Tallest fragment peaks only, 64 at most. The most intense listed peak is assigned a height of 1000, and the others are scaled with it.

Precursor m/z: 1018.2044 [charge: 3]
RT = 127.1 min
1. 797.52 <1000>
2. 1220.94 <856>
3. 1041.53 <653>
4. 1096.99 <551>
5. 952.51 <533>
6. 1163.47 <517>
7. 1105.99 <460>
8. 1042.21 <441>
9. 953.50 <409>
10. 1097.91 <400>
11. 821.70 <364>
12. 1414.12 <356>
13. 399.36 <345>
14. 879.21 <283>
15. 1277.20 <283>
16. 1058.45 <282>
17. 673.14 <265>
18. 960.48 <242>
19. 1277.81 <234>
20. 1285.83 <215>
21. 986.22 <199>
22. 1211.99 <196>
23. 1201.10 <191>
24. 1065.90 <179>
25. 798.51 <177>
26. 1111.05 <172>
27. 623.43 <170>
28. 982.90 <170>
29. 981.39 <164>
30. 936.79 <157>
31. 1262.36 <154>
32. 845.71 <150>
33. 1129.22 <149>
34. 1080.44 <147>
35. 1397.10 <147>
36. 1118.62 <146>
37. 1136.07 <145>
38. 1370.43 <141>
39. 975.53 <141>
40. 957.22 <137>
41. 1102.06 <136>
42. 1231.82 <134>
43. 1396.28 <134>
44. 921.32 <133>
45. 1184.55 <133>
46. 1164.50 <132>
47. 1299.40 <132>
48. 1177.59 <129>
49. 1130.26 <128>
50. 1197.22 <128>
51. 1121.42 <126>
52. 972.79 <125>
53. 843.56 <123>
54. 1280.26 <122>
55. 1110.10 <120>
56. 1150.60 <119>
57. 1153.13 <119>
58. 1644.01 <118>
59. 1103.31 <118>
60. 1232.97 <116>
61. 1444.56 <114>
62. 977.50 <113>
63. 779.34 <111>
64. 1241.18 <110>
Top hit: LLSWLDDQPIDDLLAPVHVDPQPGSRR
Estimated probability: 0.99
Alternative assignments: none found
PTMs: none
Error: +4.4 ppm
Share of listed intensity explained: 44%
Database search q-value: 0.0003
Protein match: Creatininase family protein (JK351_00635, A0A8T5BV69)
Residues: 238-264
Species: Haloferax volcanii
What each peak is:
1. 797.52 <1000> = y7
2. 1220.94 <856> = y22++
3. 1041.53 <653> = y19++
4. 1096.99 <551> = ?
5. 952.51 <533> = ?
6. 1163.47 <517> = y21++
7. 1105.99 <460> = y20++
8. 1042.21 <441> = ?
9. 953.50 <409> = ?
10. 1097.91 <400> = ?
11. 821.70 <364> = y15++
12. 1414.12 <356> = y25++
13. 399.36 <345> = y7++
14. 879.21 <283> = y16++
15. 1277.20 <283> = y23++
16. 1058.45 <282> = ?
17. 673.14 <265> = y12++
18. 960.48 <242> = b26+++
19. 1277.81 <234> = ?
20. 1285.83 <215> = ?
21. 986.22 <199> = ?
22. 1211.99 <196> = ?
23. 1201.10 <191> = ?
24. 1065.90 <179> = ?
25. 798.51 <177> = y7 M+1
26. 1111.05 <172> = ?
27. 623.43 <170> = ?
28. 982.90 <170> = ?
29. 981.39 <164> = ?
30. 936.79 <157> = y17++
31. 1262.36 <154> = ?
32. 845.71 <150> = ?
33. 1129.22 <149> = ?
34. 1080.44 <147> = ?
35. 1397.10 <147> = ?
36. 1118.62 <146> = ?
37. 1136.07 <145> = ?
38. 1370.43 <141> = y24++
39. 975.53 <141> = ?
40. 957.22 <137> = ?
41. 1102.06 <136> = ?
42. 1231.82 <134> = ?
43. 1396.28 <134> = ?
44. 921.32 <133> = ?
45. 1184.55 <133> = ?
46. 1164.50 <132> = ?
47. 1299.40 <132> = ?
48. 1177.59 <129> = b21++
49. 1130.26 <128> = ?
50. 1197.22 <128> = ?
51. 1121.42 <126> = ?
52. 972.79 <125> = ?
53. 843.56 <123> = b7
54. 1280.26 <122> = ?
55. 1110.10 <120> = ?
56. 1150.60 <119> = ?
57. 1153.13 <119> = ?
58. 1644.01 <118> = ?
59. 1103.31 <118> = ?
60. 1232.97 <116> = ?
61. 1444.56 <114> = ?
62. 977.50 <113> = ?
63. 779.34 <111> = y7-H2O
64. 1241.18 <110> = b22++

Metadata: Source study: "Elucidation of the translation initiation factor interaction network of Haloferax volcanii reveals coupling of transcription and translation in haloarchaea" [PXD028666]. Sample organism: Haloferax volcanii. Sample details: material: cytoplasmic extract, nickel affinity eluate; extract: His6-tag co-affinity isolation, tryptic digest. The proteins underwent trypsin digestion. Tandem mass spectra were obtained on LTQ Orbitrap Velos by means of CID fragmentation. MS2 resolution: low (0.5 m/z tolerance).